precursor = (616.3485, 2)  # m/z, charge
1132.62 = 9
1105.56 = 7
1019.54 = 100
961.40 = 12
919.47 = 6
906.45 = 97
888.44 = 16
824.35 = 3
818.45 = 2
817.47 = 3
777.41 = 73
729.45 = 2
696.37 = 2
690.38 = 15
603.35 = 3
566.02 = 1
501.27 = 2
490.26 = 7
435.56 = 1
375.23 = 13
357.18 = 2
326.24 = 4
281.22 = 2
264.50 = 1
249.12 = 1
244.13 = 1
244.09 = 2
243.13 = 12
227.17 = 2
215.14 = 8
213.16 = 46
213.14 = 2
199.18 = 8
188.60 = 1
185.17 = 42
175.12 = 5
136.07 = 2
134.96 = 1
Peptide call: VLIESSIN[+0.9840]SIR
P(correct): 0.99
Modifications: deamidation on N8
Molecular formula: C53H94N14O19
Error: +0.4 ppm
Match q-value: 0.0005
Neutral mass: 1230.682 Da
Stretches of unproven order: S9-I10
Peak identities: y9 at 1019.54, y8 at 906.45, y7 at 777.41, b2 at 213.16, a2 at 185.17, y8-H2O at 888.44, y6 at 690.38, y3 at 375.23, int. IE at 243.13, y10 at 1132.62, int. LI-CO at 199.18, int. IE-CO at 215.14, y4 at 490.26, y1 at 175.12, b3 at 326.24, y5 at 603.35, int. LI at 227.17, y9-H2O++ at 501.27

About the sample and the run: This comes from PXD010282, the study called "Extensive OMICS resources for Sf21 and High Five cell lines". Species in the dataset: Spodoptera frugiperda and Trichoplusia ni. The protease here was trypsin. Fragments with a clear isotope pattern were recalculated as singly charged ions.